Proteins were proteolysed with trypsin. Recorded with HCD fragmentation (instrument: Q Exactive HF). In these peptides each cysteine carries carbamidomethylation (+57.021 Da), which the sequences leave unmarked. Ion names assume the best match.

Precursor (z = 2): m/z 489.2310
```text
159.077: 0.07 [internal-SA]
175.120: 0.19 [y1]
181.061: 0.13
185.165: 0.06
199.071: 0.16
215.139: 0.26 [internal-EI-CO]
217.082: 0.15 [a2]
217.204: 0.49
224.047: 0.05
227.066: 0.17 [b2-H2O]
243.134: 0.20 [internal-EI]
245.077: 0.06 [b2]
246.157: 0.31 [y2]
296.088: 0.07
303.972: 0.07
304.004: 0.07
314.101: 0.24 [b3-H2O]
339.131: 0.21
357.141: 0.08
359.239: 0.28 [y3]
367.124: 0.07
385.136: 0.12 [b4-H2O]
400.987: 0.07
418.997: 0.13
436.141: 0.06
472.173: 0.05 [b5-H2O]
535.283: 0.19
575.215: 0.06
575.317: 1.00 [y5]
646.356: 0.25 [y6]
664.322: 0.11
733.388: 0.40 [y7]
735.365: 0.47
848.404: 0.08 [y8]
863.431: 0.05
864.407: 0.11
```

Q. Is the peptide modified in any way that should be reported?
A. None to report.

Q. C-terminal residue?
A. Arginine, written R.

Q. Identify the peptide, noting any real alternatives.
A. EDSASEIAR
Conf.: near certain

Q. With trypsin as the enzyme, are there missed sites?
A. There are none.

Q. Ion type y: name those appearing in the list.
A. y1, y2, y3, y5, y6, y7 and y8.